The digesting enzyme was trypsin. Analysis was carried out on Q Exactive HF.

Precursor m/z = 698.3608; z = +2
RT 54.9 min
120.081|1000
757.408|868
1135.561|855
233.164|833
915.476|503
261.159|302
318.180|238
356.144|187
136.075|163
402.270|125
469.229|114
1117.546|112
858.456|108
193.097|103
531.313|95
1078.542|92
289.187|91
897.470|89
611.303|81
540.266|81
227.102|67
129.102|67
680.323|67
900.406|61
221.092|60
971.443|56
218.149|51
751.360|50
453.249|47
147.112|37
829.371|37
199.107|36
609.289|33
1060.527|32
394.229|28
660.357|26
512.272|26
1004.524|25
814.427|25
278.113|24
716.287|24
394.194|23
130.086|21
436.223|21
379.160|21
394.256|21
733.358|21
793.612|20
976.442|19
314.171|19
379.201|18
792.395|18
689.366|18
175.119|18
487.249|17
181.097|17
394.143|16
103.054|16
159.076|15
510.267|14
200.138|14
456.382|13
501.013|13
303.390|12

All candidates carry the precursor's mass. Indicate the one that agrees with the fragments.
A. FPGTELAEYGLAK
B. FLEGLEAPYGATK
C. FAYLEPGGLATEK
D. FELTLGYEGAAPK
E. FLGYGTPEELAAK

E.

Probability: 99%
Labelled peaks: 120.081 imm F; 129.102 y(1)-H2O; 130.086 y(1)-NH3; 136.075 imm Y; 147.112 y(1); 159.076 internal GT; 181.097 internal TP-H2O; 193.097 internal GY-CO; 199.107 internal TP; 200.138 y(2)-H2O; 218.149 y(2); 221.092 internal GY; 227.102 internal PE; 233.164 a(2); 261.159 b(2); 278.113 internal GYG; 289.187 y(3); 314.171 internal ELA; 318.180 b(3); 356.144 internal PEE; 379.160 internal GYGT; 402.270 y(4); 469.229 internal PEEL; 531.313 y(5); 540.266 internal PEELA; 611.303 internal PEELAA; 660.357 y(6); 757.408 y(7); 858.456 y(8); 897.470 y(9)-H2O; 915.476 y(9); 976.442 b(9)-H2O; 1060.527 y(10)-H2O; 1078.542 y(10); 1117.546 y(11)-H2O; 1135.561 y(11)